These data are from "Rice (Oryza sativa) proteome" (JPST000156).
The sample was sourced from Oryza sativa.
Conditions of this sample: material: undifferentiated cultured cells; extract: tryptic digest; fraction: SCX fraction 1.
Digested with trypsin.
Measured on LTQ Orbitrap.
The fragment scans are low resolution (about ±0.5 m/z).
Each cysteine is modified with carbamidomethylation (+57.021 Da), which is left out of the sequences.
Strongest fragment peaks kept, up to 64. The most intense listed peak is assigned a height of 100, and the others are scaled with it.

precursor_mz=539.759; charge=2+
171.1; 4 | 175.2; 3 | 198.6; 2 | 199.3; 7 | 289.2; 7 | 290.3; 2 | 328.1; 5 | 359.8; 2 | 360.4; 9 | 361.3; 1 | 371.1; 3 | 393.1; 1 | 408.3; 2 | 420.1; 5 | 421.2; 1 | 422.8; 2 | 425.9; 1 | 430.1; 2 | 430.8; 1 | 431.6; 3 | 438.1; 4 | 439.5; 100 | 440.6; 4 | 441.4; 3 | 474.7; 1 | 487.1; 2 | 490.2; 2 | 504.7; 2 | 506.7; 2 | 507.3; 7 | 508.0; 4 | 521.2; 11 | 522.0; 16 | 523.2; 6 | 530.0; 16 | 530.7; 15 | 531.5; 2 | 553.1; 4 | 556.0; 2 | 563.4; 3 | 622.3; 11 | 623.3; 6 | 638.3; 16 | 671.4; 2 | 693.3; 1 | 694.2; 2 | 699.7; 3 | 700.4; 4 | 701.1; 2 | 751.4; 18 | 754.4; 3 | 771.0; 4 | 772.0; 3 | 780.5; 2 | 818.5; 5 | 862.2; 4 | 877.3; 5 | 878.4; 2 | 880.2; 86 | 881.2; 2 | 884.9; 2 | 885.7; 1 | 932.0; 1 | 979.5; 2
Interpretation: VVELDDTCK
Match confidence: high
Other candidates: none
Calculated monoisotopic mass: 1077.5012 Da
Bonds covered: 3 of 8
Protein match: Os01g0649000 protein (Os01g0649000, A2ZW03)
Location: 322-330
Taxon: Oryza sativa
Measured neutral mass: 1077.503 Da
Residues the ladder does not order: D5-K9
Assignments: 880.2 y7; 751.4 y6; 638.3 y5; 530.7 precursor-H2O(2+); 289.2 y2-H2O; 199.3 b2; 328.1 b3; 862.2 y7-H2O; 171.1 a2; 754.4 b7-H2O; 881.2 y7 13C